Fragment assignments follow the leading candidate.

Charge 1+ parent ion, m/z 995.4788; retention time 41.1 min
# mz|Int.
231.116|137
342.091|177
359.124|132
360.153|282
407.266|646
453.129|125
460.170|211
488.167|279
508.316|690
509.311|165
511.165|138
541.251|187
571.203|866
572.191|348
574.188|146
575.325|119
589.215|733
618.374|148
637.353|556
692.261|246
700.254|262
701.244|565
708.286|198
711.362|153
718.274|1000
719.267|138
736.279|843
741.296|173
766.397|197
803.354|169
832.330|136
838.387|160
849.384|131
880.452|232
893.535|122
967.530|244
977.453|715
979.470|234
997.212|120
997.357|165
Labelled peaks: 407.27 (y3 +FLK) | 508.32 (y4 +T) | 637.35 (y5 +E) | 766.40 (y6 +E) | 880.45 (y7 +N) | 359.12 (b3 +DNE) | 488.17 (b4 +E) | 589.22 (b5 +T) | 736.28 (b6 +F) | 849.38 (b7 +L) | 571.20 (b5-H2O) | 572.19 (b5-NH3) | 718.27 (b6-H2O) | 719.27 (b6-NH3) | 832.33 (b7-NH3) | 460.17 (a4) | 708.29 (a6) | 977.45 (parent-H2O) | 509.31 (y4 isotope)
What it could be:
* DNEETFLK | 0.99
Mods: none; Molecular formula: C43H66N10O17; Calculated monoisotopic mass: 994.4607 Da; Error: +10.8 ppm; Cleavages seen: 7 of 7; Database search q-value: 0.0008; Protein match: Albumin (ALB, P02768); Organism: Homo sapiens; Observed mass: 994.472 Da

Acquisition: The sample is from Homo sapiens. Sample details: material: pancreatic islets; clinical group: non-diabetic donor; treatment: none (untreated); extract: HLA class I-bound peptides (W6/32 immunoprecipitation). Undigested sample; no protease applied. The peptides were measured on timsTOF SCP.